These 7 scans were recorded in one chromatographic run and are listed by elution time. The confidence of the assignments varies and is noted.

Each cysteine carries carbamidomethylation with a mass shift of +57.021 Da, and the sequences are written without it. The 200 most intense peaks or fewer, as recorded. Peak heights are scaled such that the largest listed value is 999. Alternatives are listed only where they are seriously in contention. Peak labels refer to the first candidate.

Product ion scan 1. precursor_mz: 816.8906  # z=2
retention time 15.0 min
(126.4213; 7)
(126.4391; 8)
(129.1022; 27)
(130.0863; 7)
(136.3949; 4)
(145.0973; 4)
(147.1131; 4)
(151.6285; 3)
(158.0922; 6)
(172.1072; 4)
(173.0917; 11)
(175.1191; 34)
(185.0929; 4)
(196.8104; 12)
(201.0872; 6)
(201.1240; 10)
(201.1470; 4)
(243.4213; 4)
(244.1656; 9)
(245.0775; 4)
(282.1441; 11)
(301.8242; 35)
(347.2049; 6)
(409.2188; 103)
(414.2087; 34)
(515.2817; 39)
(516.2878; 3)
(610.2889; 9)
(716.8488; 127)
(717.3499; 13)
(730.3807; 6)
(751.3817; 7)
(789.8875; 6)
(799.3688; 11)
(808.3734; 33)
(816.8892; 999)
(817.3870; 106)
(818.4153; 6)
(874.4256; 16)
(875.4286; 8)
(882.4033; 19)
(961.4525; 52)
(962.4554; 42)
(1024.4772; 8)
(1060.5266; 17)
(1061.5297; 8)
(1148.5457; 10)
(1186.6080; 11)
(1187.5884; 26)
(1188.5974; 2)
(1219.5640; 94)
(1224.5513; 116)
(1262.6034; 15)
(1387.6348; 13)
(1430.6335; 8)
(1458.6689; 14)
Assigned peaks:
* 175.12 = y1 +R
* 409.22 = y3 +YA
* 751.38 = y6 +IND
* 1219.56 = y10
* 610.29 = y10++
* 716.85 = y12++ +GR
* 201.09 = b2 +AE
* 414.21 = b4 +GR
* 882.40 = b8
* 1224.55 = b11 +IND
* 1387.63 = b12 +Y
* 1458.67 = b13 +A
* 158.09 = y1-NH3
* 173.09 = a2
* 808.37 = precursor-NH3++
* 816.89 = precursor++
* 717.35 = y12++ 13C
* 817.39 = precursor++ 13C
ID: AEGRPQNEINDYAR
Match confidence: fairly confident
Calculated mass: 1631.7652 Da
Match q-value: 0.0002

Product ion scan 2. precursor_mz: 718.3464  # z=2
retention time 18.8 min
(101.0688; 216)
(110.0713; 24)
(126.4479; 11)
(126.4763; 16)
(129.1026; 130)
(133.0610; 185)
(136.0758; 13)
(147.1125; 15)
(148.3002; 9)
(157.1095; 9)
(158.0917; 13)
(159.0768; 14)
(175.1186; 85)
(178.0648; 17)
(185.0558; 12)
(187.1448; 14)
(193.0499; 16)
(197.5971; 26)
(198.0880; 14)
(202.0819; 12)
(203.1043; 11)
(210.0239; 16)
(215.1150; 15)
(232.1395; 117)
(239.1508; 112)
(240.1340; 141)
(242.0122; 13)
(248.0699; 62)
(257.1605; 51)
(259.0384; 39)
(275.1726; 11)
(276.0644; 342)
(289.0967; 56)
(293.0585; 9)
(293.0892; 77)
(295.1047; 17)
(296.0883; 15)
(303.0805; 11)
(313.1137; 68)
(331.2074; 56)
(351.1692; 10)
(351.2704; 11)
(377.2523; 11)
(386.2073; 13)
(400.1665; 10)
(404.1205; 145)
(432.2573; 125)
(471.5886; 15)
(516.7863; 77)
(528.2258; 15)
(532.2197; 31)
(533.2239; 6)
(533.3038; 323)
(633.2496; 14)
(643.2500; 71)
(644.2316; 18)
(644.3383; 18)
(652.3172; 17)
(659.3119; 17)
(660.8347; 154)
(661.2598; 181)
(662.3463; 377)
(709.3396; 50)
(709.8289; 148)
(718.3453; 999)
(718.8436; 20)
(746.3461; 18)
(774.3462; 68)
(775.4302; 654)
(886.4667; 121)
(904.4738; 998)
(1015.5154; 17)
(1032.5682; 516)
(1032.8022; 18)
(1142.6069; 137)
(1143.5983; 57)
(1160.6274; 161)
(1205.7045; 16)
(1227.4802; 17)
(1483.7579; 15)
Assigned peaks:
* 175.12 = y1 +R
* 232.14 = y2 +G
* 331.21 = y3 +V
* 432.26 = y4 +T
* 533.30 = y5 +T
* 662.35 = y6 +E
* 775.43 = y7 +L
* 904.47 = y8 +E
* 1032.57 = y9 +K
* 516.79 = y9++
* 1160.63 = y10 +Q
* 660.83 = y11++ +C
* 276.06 = b2 +DC
* 404.12 = b3 +Q
* 532.22 = b4 +K
* 661.26 = b5 +E
* 774.35 = b6 +L
* 157.11 = y1-H2O
* 158.09 = y1-NH3
* 215.12 = y2-NH3
* 644.34 = y6-H2O
* 886.47 = y8-H2O
* 1142.61 = y10-H2O
* 652.32 = y11-NH3++
* 643.25 = b5-H2O
* 644.23 = b5-NH3
* 248.07 = a2
* 746.35 = a6
* 709.34 = precursor-H2O++
* 709.83 = precursor-NH3++
* 718.35 = precursor++
* 203.10 = internal TT
* 257.16 = internal QK
* 289.10 = internal CQ
* 533.22 = b4 13C
* 718.84 = precursor++ 13C
ID: DCQKELETTVGR
Match confidence: confident
Calculated mass: 1434.6773 Da
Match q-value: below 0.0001

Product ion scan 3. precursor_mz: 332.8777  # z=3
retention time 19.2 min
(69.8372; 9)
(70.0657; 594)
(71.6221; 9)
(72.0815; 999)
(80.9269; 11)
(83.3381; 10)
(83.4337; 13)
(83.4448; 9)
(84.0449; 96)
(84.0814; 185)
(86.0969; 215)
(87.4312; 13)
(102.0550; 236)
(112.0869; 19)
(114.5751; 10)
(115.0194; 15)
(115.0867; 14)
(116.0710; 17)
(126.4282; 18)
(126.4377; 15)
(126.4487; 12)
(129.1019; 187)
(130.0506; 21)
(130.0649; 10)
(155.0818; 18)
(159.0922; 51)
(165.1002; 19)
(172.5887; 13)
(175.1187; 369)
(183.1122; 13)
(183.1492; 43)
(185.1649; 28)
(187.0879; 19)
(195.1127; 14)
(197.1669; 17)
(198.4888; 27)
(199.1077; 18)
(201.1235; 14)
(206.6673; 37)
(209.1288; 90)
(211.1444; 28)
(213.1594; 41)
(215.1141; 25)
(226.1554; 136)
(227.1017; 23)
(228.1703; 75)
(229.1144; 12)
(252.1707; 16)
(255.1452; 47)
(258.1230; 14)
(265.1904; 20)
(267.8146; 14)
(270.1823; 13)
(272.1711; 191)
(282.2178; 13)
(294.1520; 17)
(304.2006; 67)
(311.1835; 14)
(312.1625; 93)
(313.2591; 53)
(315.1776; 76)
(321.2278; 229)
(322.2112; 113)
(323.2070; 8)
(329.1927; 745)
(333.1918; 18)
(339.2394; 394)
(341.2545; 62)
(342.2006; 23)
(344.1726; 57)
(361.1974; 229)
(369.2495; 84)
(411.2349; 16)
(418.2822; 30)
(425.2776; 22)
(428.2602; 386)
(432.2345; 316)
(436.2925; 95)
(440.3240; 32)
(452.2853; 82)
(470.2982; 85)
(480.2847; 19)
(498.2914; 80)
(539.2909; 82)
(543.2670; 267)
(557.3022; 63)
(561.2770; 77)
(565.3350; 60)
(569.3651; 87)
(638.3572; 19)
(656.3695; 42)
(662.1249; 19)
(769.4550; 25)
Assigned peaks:
* 175.12 = y1 +R
* 272.17 = y2 +P
* 329.19 = y3 +G
* 165.10 = y3++
* 428.26 = y4 +V
* 557.30 = y5 +E
* 656.37 = y6 +V
* 769.46 = y7 +I
* 228.17 = b2 +VK
* 341.25 = b3 +I
* 440.32 = b4 +V
* 569.37 = b5 +E
* 255.15 = y2-NH3
* 311.18 = y3-H2O
* 312.16 = y3-NH3
* 411.23 = y4-NH3
* 539.29 = y5-H2O
* 638.36 = y6-H2O
* 211.14 = b2-NH3
* 313.26 = a3
* 155.08 = internal GP
* 185.16 = internal IV-CO
* 213.16 = internal IV
* 342.20 = internal IVE
* 470.30 = internal KIVE
* 70.07 = immonium P
* 72.08 = immonium V
* 84.04 = immonium E-H2O
* 84.08 = immonium K-NH3
* 86.10 = immonium L/I
* 102.06 = immonium E
* 112.09 = immonium R-NH3
ID: VKIVEVGPR
Match confidence: confident
Calculated mass: 995.6128 Da
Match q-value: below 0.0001
Probable co-eluting peptide: KPLPEAWR [z=3] - b2 226.16, b3 339.24, y2 361.20, y3 432.23, b4 436.29, y4 561.28, b5 565.34

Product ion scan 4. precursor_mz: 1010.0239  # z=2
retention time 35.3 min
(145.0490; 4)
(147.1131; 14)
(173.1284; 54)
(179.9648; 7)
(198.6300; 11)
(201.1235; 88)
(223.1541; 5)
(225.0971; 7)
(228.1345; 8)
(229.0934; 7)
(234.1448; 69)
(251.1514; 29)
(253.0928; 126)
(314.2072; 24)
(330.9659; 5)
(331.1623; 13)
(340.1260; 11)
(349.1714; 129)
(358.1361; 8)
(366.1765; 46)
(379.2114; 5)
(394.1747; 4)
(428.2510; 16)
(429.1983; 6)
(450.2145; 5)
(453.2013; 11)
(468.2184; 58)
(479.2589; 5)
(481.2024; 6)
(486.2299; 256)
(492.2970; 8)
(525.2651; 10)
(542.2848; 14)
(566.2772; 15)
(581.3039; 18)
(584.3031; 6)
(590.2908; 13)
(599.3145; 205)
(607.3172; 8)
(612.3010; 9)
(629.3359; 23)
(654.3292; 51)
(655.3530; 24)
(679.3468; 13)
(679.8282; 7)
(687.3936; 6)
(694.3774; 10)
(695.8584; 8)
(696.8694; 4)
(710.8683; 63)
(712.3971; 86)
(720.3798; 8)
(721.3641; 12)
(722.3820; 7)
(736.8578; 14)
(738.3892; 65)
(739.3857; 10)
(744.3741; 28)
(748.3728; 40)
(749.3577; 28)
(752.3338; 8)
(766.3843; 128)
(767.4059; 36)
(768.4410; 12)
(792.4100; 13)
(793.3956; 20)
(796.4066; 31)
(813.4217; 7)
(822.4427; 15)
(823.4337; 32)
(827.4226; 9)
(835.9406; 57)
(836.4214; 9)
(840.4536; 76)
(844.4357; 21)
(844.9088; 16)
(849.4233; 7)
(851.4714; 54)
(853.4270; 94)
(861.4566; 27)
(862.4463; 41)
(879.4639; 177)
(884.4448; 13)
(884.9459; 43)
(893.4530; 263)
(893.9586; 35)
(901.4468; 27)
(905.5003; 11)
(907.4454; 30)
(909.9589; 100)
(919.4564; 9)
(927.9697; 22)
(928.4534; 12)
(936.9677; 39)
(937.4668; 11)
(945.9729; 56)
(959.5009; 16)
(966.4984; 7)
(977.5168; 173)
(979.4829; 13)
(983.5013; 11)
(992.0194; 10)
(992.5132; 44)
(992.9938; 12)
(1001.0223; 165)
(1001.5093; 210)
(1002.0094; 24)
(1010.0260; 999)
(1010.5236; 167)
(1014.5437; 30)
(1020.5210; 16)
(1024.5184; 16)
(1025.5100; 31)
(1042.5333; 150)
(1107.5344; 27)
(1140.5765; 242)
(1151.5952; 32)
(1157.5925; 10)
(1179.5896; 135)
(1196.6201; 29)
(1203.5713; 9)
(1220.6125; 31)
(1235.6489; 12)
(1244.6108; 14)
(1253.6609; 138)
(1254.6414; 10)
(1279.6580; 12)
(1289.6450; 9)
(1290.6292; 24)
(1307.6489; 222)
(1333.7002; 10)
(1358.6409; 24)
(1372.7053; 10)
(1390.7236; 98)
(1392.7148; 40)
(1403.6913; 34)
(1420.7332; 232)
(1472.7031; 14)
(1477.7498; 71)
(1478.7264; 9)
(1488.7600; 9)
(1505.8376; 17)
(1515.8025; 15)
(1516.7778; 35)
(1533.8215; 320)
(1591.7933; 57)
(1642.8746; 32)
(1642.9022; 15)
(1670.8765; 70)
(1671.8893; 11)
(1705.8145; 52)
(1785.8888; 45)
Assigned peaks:
* 147.11 = y1 +K
* 234.14 = y2 +S
* 349.17 = y3 +D
* 486.23 = y4 +H
* 599.31 = y5 +L
* 712.40 = y6 +I
* 840.45 = y7 +Q
* 977.52 = y8 +H
* 1140.58 = y9 +Y
* 1253.66 = y10 +L
* 1390.72 = y11 +H
* 695.86 = y11++
* 1477.75 = y12 +S
* 1591.79 = y13 +N
* 796.41 = y13++
* 853.43 = y14++ +N
* 909.96 = y15++ +L
* 966.50 = y16++ +L
* 201.12 = b2 +SL
* 314.21 = b3 +L
* 428.25 = b4 +N
* 766.38 = b7 +NSH
* 879.46 = b8 +L
* 1042.53 = b9 +Y
* 1179.59 = b10 +H
* 590.29 = b10++
* 1307.65 = b11 +Q
* 654.33 = b11++
* 1420.73 = b12 +I
* 710.87 = b12++
* 1533.82 = b13 +L
* 767.41 = b13++
* 1670.88 = b14 +H
* 835.94 = b14++
* 1785.89 = b15 +D
* 893.45 = b15++
* 936.97 = b16++ +S
* 331.16 = y3-H2O
* 468.22 = y4-H2O
* 581.30 = y5-H2O
* 822.44 = y7-H2O
* 823.43 = y7-NH3
* 959.50 = y8-H2O
* 1235.65 = y10-H2O
* 1372.71 = y11-H2O
* 844.91 = y14-NH3++
* 901.45 = y15-NH3++
* 525.27 = b5-NH3
* 612.30 = b6-NH3
* 748.37 = b7-H2O
* 749.36 = b7-NH3
* 861.46 = b8-H2O
* 862.45 = b8-NH3
* 1024.52 = b9-H2O
* 1025.51 = b9-NH3
* 1289.65 = b11-H2O
* 1290.63 = b11-NH3
* 1403.69 = b12-NH3
* 1515.80 = b13-H2O
* 1516.78 = b13-NH3
* 827.42 = b14-NH3++
* 884.44 = b15-H2O++
* 884.95 = b15-NH3++
* 927.97 = b16-H2O++
* 928.45 = b16-NH3++
* 173.13 = a2
* 738.39 = a7
* 851.47 = a8
* 1151.60 = a10
* 1279.66 = a11
* 1642.87 = a14
* 1001.02 = precursor-H2O++
* 1001.51 = precursor-NH3++
* 1010.03 = precursor++
* 223.15 = internal HL-CO
* 225.10 = internal SH
* 228.13 = internal LN
* 229.09 = internal NN
* 251.15 = internal HL
* 253.09 = internal HD
* 340.13 = internal HDS
* 366.18 = internal LHD
* 379.21 = internal HQI
* 479.26 = internal ILHD
* 739.39 = a7 13C
* 893.96 = b15++ 13C
* 937.47 = b16++ 13C
* 1002.01 = precursor-NH3++ 13C
* 1010.52 = precursor++ 13C
* 1671.89 = b14 13C
ID: SLLNNSHLYHQILHDSK
Match confidence: confident
Calculated mass: 2018.0334 Da
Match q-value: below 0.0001

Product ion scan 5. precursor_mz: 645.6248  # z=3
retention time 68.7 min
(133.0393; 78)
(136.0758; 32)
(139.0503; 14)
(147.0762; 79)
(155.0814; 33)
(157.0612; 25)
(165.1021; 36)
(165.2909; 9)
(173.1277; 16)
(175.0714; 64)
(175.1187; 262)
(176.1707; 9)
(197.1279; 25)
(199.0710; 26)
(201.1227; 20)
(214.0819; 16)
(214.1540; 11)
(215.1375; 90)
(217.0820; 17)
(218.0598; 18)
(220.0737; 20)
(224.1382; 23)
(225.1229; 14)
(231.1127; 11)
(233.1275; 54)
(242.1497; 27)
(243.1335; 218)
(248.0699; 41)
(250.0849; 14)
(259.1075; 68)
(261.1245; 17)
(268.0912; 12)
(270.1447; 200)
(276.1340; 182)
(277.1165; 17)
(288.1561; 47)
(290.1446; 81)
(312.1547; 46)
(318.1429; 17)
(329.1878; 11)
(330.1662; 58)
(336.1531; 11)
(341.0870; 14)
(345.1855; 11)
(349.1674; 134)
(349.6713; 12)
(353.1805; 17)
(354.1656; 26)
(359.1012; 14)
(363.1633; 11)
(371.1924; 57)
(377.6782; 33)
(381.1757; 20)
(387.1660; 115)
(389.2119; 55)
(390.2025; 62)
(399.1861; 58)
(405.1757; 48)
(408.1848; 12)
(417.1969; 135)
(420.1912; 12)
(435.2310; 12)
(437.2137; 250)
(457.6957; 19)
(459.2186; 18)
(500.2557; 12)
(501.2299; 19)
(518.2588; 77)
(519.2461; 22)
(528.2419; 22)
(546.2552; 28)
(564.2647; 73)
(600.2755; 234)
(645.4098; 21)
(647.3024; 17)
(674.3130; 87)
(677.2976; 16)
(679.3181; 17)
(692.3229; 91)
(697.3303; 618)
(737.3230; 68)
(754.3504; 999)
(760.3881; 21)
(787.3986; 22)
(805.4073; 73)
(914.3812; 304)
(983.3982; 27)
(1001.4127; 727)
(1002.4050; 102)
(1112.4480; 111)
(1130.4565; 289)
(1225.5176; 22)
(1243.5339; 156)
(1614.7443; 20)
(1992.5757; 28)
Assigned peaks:
* 175.12 = y1 +R
* 290.14 = y2 +D
* 437.21 = y3 +F
* 600.28 = y4 +Y
* 697.33 = y5 +P
* 349.17 = y5++
* 754.35 = y6 +G
* 377.68 = y6++
* 914.38 = y7 +C
* 457.70 = y7++
* 1001.41 = y8 +S
* 1130.46 = y9 +E
* 1243.53 = y10 +L
* 175.07 = b2 +SS
* 288.16 = b3 +L
* 417.20 = b4 +E
* 564.26 = b5 +F
* 692.32 = b6 +Q
* 805.41 = b7 +L
* 420.19 = y3-NH3
* 679.32 = y5-H2O
* 737.32 = y6-NH3
* 983.40 = y8-H2O
* 1112.45 = y9-H2O
* 1225.52 = y10-H2O
* 677.30 = y11-H2O++
* 157.06 = b2-H2O
* 270.14 = b3-H2O
* 399.19 = b4-H2O
* 546.26 = b5-H2O
* 674.31 = b6-H2O
* 787.40 = b7-H2O
* 147.08 = a2
* 155.08 = internal GP
* 173.13 = internal SL-CO
* 199.07 = internal ES-H2O
* 201.12 = internal SL
* 214.15 = internal QL-CO
* 215.14 = internal LE-CO
* 217.08 = internal ES
* 218.06 = internal CG
* 220.07 = internal SC-CO
* 225.12 = internal LE-H2O
* 233.13 = internal PY-CO
* 242.15 = internal QL
* 243.13 = internal LE
* 248.07 = internal SC
* 259.11 = internal EF-H2O
* 261.12 = internal PY
* 276.13 = internal FQ
* 277.12 = internal EF
* 312.15 = internal SLE-H2O
* 318.14 = internal GPY
* 330.17 = internal SLE
* 353.18 = internal QLE-H2O
* 371.19 = internal QLE
* 387.17 = internal EFQ-H2O
* 390.20 = internal LEF
* 405.18 = internal EFQ
* 518.26 = internal LEFQ
* 136.08 = immonium Y
* 349.67 = y5++ 13C
ID: SSLEFQLESCGPYFDR
Match confidence: confident
Calculated mass: 1933.8516 Da
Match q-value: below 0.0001

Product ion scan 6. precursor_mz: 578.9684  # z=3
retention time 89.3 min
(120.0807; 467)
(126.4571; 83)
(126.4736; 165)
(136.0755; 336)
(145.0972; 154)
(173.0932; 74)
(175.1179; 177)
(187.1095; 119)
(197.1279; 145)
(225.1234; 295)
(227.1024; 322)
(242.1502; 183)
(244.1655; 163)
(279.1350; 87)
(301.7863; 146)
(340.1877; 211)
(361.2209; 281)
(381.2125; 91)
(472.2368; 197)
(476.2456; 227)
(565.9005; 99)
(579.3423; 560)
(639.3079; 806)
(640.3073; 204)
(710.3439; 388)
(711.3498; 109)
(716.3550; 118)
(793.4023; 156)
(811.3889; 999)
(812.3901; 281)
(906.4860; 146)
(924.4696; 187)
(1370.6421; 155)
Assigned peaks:
* 175.12 = y1 +R
* 361.22 = y3 +SV
* 476.25 = y4 +D
* 639.31 = y5 +Y
* 710.34 = y6 +A
* 811.39 = y7 +T
* 924.47 = y8 +L
* 472.24 = b4
* 225.12 = b2-H2O
* 793.40 = b7-H2O
* 906.49 = b8-H2O
* 145.10 = internal TA-CO
* 173.09 = internal TA
* 227.10 = internal PE
* 242.15 = internal LQ
* 340.19 = internal PEI
* 136.08 = immonium Y
* 640.31 = y5 13C
* 711.35 = y6 13C
* 812.39 = y7 13C
ID: (+42.01)-SLQTPEILTAYDSVR
Match confidence: confident
Calculated mass: 1733.8836 Da
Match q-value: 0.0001

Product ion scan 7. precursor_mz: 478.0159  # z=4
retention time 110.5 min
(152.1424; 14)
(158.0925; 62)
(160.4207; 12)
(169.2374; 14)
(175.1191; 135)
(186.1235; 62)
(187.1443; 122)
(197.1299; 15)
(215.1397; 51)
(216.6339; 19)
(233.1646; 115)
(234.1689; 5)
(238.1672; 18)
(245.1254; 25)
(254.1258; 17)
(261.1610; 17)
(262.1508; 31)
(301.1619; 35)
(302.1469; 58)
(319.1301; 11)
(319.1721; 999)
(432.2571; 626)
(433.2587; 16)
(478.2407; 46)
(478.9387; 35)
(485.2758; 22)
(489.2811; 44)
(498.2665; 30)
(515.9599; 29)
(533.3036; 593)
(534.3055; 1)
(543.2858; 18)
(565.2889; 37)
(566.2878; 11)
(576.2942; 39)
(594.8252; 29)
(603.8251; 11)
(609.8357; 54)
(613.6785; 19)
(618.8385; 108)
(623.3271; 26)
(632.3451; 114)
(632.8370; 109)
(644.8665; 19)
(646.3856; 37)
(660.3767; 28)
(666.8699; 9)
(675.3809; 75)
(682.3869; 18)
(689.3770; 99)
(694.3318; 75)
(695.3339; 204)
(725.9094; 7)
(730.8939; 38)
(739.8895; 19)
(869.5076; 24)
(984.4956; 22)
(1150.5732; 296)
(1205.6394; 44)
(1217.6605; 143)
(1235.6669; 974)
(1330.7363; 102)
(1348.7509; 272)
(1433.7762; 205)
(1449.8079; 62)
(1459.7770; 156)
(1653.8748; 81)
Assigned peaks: nothing assigned
ID: no reliable match

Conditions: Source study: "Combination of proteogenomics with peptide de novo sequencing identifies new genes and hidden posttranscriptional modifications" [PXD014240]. The biological material was derived from Sordaria macrospora. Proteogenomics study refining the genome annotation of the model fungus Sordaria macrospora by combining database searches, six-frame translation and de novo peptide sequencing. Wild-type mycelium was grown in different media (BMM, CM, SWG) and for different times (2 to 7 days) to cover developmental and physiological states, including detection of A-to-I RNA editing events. Sample details: strain: R19027 (wild type); genotype: wild type; genome: PRJNA391581; material: mycelium; time: 7 days; medium: BMM liquid medium; method: trypsin digestion, pH 8. Protease for the digest: trypsin.